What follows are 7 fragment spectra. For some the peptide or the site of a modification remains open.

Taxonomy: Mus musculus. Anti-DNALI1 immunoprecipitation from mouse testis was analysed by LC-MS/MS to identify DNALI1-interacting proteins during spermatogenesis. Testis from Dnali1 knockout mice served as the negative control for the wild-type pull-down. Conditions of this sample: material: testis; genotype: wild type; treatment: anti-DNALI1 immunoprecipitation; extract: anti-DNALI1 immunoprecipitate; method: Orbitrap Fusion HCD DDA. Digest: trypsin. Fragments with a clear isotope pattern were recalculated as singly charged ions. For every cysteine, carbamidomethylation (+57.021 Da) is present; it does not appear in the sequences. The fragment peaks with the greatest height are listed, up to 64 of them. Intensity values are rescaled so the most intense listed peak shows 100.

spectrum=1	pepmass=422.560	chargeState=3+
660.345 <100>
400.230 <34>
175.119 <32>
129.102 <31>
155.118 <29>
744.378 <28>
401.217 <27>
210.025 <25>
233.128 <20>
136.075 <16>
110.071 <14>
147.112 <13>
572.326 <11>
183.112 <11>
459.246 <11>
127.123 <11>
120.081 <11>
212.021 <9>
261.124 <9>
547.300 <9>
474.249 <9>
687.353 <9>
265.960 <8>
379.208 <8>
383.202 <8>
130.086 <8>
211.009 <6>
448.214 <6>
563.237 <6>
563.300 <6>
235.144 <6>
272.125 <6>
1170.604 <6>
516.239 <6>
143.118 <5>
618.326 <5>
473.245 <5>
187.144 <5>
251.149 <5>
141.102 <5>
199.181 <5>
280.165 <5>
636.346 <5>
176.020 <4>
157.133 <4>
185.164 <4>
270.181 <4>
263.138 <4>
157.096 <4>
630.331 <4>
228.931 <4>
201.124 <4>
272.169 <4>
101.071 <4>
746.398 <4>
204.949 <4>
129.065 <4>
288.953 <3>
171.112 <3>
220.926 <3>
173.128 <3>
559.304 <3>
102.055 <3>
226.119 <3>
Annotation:
175.119 → y1
401.217 → y3
516.239 → y4
251.149 → b2
379.208 → b3
636.346 → b6
383.202 → y3-H2O
101.071 → Q immonium
102.055 → E immonium
110.071 → H immonium
Putative peptide: IHQVTGLDPER via the M+1 peak - very high, 99%

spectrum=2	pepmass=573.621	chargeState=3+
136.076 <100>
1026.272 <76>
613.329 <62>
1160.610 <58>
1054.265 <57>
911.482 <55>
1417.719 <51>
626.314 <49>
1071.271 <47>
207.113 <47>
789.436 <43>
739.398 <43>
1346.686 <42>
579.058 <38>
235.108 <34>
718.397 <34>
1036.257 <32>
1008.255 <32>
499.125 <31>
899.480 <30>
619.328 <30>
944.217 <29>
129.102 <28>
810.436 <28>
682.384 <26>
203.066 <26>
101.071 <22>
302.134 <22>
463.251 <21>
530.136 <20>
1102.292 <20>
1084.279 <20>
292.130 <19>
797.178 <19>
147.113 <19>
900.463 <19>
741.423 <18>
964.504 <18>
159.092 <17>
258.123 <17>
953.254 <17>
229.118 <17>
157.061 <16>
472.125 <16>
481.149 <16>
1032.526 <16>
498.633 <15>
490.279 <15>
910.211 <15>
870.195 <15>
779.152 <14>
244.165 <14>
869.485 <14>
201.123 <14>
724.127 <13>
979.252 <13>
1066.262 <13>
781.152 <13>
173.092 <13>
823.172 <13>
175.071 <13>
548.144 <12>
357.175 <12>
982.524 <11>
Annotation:
147.113 → y1
244.165 → y2
613.329 → y6
741.423 → y7
869.485 → y8
1160.610 → y10
1346.686 → y11
1417.719 → y12
203.066 → b2
302.134 → b3
129.102 → y1-H2O
175.071 → a2
101.071 → Q immonium
136.076 → Y immonium
159.092 → W immonium
Putative peptide: SDVAWYQQKPGQSPK - very high, 99%

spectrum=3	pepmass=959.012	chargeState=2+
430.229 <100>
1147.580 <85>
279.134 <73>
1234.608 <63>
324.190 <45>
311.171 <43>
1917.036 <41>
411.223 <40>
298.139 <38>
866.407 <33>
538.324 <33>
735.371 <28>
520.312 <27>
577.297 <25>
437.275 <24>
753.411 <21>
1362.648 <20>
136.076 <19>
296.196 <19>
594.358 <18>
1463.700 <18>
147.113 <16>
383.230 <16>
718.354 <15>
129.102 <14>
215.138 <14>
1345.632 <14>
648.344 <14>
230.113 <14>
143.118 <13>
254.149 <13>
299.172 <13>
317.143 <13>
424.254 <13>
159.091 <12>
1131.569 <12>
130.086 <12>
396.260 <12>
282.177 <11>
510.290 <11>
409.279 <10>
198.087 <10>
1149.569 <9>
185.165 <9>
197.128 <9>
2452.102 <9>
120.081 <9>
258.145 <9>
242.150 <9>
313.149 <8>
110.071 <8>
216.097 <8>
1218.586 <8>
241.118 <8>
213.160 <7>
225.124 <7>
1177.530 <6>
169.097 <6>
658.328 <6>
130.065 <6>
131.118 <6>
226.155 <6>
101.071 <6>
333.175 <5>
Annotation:
147.113 → y1
333.175 → y3
430.229 → y4
577.297 → y5
735.371 → y7
866.407 → y8
1147.580 → y11
1234.608 → y12
1463.700 → y14
242.150 → b2
129.102 → y1-H2O
130.086 → y1-NH3
258.145 → y2-H2O
1345.632 → y13-NH3
225.124 → b2-NH3
324.190 → b3-NH3
437.275 → b4-NH3
538.324 → b5-NH3
753.411 → b7-NH3
101.071 → a1
169.097 → internal-PA
185.165 → internal-IV-CO
197.128 → internal-LT-H2O
198.087 → internal-QS-H2O
213.160 → internal-IV
215.138 → internal-LT
216.097 → internal-QS
230.113 → internal-TQ
313.149 → internal-QSP
317.143 → internal-TQS
120.081 → F immonium
Putative peptide: QIVLTQSPAIMSAFPGEK - moderate, 75%; else something else - very low, 25%

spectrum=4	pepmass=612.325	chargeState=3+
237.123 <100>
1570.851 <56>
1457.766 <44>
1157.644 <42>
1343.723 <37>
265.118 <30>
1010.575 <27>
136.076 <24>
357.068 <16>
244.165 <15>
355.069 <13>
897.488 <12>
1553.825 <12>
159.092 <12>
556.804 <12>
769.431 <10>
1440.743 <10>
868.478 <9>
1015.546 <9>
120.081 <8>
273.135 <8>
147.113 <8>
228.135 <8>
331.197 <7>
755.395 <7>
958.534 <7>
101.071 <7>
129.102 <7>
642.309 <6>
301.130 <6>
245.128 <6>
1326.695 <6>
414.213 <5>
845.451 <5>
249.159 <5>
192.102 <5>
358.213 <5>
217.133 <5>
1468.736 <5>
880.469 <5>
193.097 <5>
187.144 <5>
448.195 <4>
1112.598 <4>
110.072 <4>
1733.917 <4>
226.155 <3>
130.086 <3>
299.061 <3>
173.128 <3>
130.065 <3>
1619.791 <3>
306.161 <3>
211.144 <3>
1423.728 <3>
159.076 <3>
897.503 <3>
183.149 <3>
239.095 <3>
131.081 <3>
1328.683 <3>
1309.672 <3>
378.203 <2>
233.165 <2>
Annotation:
147.113 → y1
244.165 → y2
331.197 → y3
769.431 → y7
897.488 → y8
1010.575 → y9
1157.644 → y10
1343.723 → y11
1457.766 → y12
1570.851 → y13
1733.917 → y14
265.118 → b2
378.203 → b3
129.102 → y1-H2O
130.086 → y1-NH3
226.155 → y2-H2O
880.469 → y8-NH3
1326.695 → y11-NH3
1440.743 → y12-NH3
1553.825 → y13-NH3
237.123 → a2
228.135 → internal-LN
273.135 → internal-NW-CO
301.130 → internal-NW
414.213 → internal-LNW
448.195 → internal-NWF
101.071 → Q immonium
120.081 → F immonium
136.076 → Y immonium
159.092 → W immonium
Putative peptide: TYLNWFLQRPGQSPK - moderate, 75%; else something else - very low, 25%

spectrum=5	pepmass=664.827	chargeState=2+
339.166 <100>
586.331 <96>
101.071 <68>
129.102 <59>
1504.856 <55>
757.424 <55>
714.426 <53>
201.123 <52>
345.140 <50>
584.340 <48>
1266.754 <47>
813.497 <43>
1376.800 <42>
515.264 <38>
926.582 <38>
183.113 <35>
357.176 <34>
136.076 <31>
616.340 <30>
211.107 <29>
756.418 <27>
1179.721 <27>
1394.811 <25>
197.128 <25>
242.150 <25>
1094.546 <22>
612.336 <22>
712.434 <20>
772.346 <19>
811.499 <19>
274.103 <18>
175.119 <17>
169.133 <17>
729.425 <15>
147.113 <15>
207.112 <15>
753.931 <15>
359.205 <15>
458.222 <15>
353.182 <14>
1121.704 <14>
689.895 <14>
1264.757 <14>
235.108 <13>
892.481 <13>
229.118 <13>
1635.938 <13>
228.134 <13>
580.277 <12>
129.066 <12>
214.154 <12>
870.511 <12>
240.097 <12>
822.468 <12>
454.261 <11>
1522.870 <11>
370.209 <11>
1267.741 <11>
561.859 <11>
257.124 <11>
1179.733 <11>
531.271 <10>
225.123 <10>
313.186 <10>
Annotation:
175.119 → y1
359.205 → y3
616.340 → y6
729.425 → y7
892.481 → y8
1094.546 → y10
235.108 → b2
207.112 → a2
136.076 → Y immonium
Putative peptide: YASDYISGIPSR - low, 40%; else something else - low, 60%

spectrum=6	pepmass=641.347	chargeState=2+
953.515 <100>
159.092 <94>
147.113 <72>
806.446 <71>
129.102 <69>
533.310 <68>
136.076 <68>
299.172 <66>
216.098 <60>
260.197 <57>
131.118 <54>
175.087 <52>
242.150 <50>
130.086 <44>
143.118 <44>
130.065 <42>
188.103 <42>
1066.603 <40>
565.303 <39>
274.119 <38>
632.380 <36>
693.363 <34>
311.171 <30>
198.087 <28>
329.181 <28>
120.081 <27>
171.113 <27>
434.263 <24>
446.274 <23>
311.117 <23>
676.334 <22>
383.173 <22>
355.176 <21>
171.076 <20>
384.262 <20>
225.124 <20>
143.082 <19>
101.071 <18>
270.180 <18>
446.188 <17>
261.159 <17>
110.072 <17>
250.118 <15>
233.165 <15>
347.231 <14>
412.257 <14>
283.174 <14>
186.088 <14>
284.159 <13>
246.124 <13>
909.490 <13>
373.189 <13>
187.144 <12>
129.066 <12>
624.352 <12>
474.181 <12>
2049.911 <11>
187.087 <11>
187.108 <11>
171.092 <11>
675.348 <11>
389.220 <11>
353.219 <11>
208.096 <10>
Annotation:
147.113 → y1
260.197 → y2
347.231 → y3
434.263 → y4
565.303 → y5
693.363 → y6
806.446 → y7
953.515 → y8
1066.603 → y9
216.098 → b2
329.181 → b3
129.102 → y1-H2O
130.086 → y1-NH3
675.348 → y6-H2O
676.334 → y6-NH3
198.087 → b2-H2O
311.171 → b3-H2O
188.103 → a2
373.189 → internal-LQM
389.220 → internal-FLQ
101.071 → Q immonium
120.081 → F immonium
Putative peptide: NTLFLQMSSLK - moderate, 75%; else something else - very low, 25%

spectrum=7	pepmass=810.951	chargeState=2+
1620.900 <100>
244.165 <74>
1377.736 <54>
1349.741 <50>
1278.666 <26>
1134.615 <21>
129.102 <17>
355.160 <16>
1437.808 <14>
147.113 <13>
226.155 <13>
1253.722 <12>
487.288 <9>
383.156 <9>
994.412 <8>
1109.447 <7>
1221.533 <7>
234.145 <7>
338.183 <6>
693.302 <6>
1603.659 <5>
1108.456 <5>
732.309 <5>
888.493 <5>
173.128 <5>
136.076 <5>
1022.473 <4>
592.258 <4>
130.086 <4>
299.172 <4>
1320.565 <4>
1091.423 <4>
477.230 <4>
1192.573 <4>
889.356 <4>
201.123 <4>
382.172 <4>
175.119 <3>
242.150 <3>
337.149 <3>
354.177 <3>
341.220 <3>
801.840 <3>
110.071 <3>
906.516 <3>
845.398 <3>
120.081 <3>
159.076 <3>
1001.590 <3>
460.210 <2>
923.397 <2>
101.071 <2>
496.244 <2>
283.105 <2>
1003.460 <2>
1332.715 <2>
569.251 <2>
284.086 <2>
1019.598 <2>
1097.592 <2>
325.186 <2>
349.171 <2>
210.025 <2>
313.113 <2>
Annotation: none made
Putative peptide: unidentified